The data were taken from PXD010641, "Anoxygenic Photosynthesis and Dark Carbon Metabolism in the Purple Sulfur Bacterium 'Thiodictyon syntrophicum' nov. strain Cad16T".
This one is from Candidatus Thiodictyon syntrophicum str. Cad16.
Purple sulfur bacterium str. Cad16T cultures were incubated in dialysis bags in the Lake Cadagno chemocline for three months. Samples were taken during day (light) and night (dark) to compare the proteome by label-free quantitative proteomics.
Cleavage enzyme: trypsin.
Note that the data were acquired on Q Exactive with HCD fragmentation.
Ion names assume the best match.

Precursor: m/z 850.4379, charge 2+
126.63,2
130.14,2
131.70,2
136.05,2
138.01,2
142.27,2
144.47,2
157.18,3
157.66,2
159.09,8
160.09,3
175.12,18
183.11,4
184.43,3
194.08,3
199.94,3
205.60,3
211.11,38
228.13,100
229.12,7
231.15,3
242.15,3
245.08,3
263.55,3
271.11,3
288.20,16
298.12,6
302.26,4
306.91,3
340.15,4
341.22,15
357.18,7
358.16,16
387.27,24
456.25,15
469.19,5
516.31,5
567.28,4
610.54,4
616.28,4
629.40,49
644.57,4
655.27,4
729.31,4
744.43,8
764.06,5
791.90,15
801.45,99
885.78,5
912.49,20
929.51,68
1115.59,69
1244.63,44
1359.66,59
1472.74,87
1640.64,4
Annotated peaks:
y1+ +R 175.12
y2+ +L 288.20
y3+ +V 387.27
y4+ +E 516.31
y5+ +L 629.40
y6+ +D 744.43
y7+ +G 801.45
y8+ +Q 929.51
y9+ +W 1115.59
y10+ +E 1244.63
y11+ +D 1359.66
y12+ +L 1472.74
b2+ +VQ 228.13
b3+ +L 341.22
b4+ +D 456.25
y8-NH3+ 912.49
y13-H2O++ 791.90
b2-NH3+ 211.11
b5-H2O+ 567.28
int LD 229.12
int QL 242.15
int DE 245.08
int LDE-H2O 340.15
int QLD 357.18
int LDE 358.16
Imm-W 159.09
Peptide: VQLDEWQGDLEVLR
Chance of being right: 99%
PTMs: none | Calculated mass: 1698.8577 Da | Mass error: +2.1 ppm | Matched intensity: 89% | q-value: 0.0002 | Protein: Coiled coil domain-containing protein (THSYN_13615, A0A2K8U8H0) | Measured neutral mass: 1698.861 Da | Residues whose order the peaks leave open: V1-Q2